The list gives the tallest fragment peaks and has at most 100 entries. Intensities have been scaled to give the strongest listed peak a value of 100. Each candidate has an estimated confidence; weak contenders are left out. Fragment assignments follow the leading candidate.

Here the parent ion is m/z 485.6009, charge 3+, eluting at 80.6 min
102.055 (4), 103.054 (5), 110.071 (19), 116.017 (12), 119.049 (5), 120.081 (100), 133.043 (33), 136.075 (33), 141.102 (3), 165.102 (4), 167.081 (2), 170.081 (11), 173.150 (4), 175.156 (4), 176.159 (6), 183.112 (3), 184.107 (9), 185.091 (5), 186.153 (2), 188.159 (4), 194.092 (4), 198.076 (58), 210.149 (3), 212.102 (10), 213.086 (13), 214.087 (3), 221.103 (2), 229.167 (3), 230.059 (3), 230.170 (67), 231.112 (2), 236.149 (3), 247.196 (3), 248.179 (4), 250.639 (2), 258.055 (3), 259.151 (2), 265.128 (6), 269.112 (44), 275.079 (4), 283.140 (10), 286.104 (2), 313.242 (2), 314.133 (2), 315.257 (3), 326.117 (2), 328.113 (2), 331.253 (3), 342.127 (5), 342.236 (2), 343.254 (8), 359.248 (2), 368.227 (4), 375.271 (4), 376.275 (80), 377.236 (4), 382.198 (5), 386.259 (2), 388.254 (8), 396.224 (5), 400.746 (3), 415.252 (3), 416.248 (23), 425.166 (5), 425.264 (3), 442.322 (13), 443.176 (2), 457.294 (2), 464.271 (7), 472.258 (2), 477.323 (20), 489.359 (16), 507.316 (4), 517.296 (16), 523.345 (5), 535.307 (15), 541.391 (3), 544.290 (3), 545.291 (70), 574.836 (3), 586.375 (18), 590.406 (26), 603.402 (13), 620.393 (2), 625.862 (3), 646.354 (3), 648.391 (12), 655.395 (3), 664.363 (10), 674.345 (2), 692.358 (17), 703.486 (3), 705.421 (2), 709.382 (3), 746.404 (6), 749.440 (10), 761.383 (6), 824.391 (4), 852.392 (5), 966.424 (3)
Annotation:
102.055  immonium E
120.081  immonium F
133.043  immonium C(cam)
230.170  cleaved tag
359.248  y1-NH3
376.275  y1
388.254  a1
416.248  b1
489.359  y2
517.296  a2
545.291  b2
586.375  y3-NH3
603.402  y3
664.363  a3
674.345  b3-H2O
692.358  b3
746.404  y4-NH3
824.391  a4
852.392  b4
966.424  b5
Best candidate: [TMT6plex]-WEFC[Carbamidomethyl]NLK[TMT6plex]
Estimated confidence: near certain, 99%
Modified residues: a TMT 6/10/11-plex tag on the N-terminus, carbamidomethylation on C4 and a TMT 6/10/11-plex tag on K7; Calculated mass: 1453.7794 Da; Error: +1.0 ppm; Matched intensity: 48%; Bond coverage: 6 of 6; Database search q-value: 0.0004; Protein: Plasminogen (PLG, P06868); Residues: 453-459; Organism: Bos taurus; Neutral mass: 1453.781 Da

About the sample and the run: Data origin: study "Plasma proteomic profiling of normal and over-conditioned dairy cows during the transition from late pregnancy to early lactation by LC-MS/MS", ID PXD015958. The sample comes from Bos taurus. Proteins were cut into peptides with trypsin. The mass spectrometer used for acquisition was Q Exactive Plus.